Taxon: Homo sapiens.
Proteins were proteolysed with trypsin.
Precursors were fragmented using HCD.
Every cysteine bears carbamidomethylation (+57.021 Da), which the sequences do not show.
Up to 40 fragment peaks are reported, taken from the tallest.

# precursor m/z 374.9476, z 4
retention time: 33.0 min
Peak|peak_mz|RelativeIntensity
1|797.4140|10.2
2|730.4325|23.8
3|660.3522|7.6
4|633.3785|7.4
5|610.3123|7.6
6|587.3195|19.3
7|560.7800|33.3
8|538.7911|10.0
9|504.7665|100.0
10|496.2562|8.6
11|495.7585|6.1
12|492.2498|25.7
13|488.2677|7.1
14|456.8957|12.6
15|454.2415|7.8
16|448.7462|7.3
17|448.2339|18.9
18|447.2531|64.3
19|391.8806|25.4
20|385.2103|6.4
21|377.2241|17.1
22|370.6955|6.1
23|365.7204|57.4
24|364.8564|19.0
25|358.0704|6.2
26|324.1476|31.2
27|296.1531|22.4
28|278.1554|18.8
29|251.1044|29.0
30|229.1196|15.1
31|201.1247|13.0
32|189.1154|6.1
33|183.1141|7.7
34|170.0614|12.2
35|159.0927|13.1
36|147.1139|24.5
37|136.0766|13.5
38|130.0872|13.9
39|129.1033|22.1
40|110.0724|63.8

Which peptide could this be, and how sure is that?
1. HWPTSRFAHVMK (99%)

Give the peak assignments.
mz,ion
110.07,Imm-H
129.10,y1-H2O
130.09,y1-NH3
147.11,y1
159.09,Imm-W
189.12,y3^2+
278.16,y2
296.15,a2
324.15,b2
370.70,p-NH3^4+
377.22,y3
391.88,y10^3+
488.27,y8^2+
492.25,b8^2+
538.79,y9^2+
560.78,b9^2+
587.32,y10^2+
610.31,b10^2+
660.35,PTSRFA internal